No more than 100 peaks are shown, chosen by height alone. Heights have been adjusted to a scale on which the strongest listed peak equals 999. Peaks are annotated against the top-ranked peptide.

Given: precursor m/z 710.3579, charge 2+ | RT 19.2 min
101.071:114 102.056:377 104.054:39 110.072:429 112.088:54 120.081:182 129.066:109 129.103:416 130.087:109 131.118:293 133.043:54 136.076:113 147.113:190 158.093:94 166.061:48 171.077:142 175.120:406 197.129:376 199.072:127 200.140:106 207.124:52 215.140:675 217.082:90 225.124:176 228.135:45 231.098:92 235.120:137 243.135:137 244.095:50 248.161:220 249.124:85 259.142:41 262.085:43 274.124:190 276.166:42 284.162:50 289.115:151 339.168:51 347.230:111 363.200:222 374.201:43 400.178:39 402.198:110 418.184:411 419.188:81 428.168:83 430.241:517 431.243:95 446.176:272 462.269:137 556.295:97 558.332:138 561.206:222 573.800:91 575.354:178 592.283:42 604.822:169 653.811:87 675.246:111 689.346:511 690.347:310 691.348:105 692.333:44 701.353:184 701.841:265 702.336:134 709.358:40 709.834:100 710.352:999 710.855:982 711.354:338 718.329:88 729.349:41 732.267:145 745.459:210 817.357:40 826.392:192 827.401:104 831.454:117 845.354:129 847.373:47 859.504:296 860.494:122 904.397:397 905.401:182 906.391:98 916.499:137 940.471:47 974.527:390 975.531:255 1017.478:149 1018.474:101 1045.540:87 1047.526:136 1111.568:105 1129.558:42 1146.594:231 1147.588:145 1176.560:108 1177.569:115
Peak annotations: y1 175.120, y2 276.166, y4 430.241, y5 558.332, y8 916.499, y9 1045.540, y10 1146.594, y10^2 573.800, y11^2 653.811, b2 274.124, y1-17 158.093, y2-17 259.142, y10-17 1129.558, b7-17 845.354, precursor-18^2 701.353, precursor-17^2 701.841, precursor^2 710.352, E immonium 102.056, M immonium 104.054, R-17 immonium 112.088, C(cam) immonium 133.043, y4+i 431.243, precursor^2+i 710.855, precursor^2+2i 711.354, y10+i 1147.588
Candidate sequences: {"LC[Carbamidomethyl]TENLMKPGTR": "99%"}
Modified residues: carbamidomethylation on C2
Calculated mass: 1418.7010 Da
Precursor mass error: +0.2 ppm
Matched intensity: 33%
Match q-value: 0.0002
From protein: Integrin beta-4 (Itgb4, A2A863)

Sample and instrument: The specimen is from Mus musculus. Sample conditions: strain: GAN-KP gastric cancer cells; material: extracellular vesicles from conditioned medium. Digestion: trypsin. Instrument of acquisition: Q Exactive.